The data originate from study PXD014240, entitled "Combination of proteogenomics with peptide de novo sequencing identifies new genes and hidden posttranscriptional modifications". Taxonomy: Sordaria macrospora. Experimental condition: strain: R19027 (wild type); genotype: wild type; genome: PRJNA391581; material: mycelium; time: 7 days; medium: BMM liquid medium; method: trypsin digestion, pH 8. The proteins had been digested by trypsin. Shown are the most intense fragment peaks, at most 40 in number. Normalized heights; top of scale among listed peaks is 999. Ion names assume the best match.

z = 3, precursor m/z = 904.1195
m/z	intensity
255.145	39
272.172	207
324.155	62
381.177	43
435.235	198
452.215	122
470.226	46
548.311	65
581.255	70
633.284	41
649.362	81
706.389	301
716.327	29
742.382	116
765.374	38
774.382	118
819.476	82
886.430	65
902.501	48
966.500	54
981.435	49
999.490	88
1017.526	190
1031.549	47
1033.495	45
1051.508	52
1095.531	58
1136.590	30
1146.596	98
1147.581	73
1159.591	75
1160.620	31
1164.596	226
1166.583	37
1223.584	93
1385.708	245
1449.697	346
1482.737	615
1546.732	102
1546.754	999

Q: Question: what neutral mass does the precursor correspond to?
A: Multiplying (m/z − 1.00728) by 3 gives a neutral mass of 2709.337 Da.

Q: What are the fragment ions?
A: {"y_2": 272.172, "y_3": 435.235, "y_4": 548.311, "y_5": 649.362, "y_6": 706.389, "y_7": 819.476, "y_8": 966.500, "y_9": 1095.531, "y_10": 1166.583, "y_13": 1449.697, "y_14": 1546.754, "b_5": 470.226, "b_10": 1017.526, "b_11": 1164.596, "y_2-NH3": 255.145, "y_9-CH4SO": 1031.549, "y_13-CH4SO": 1385.708, "y_14-NH3^2": 765.374, "b_5-H2O": 452.215, "b_9-H2O": 886.430, "b_11-H2O": 1146.596, "a_11": 1136.590, "PPE internal": 324.155, "PPEG internal": 381.177, "PPEGAE internal": 581.255, "PDGSIY internal": 633.284}

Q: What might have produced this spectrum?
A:
* LPDGSIYTGLFPPEGAEM(ox)LGTLYPR | 0.99

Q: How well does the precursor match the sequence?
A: Calculation gives m/z 904.1193, hence an error of +0.2 ppm.

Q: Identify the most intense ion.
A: The ion y_14 accounts for m/z 1546.754: the last 14 residues (PPEGAEMLGTLYPR), charge 1+.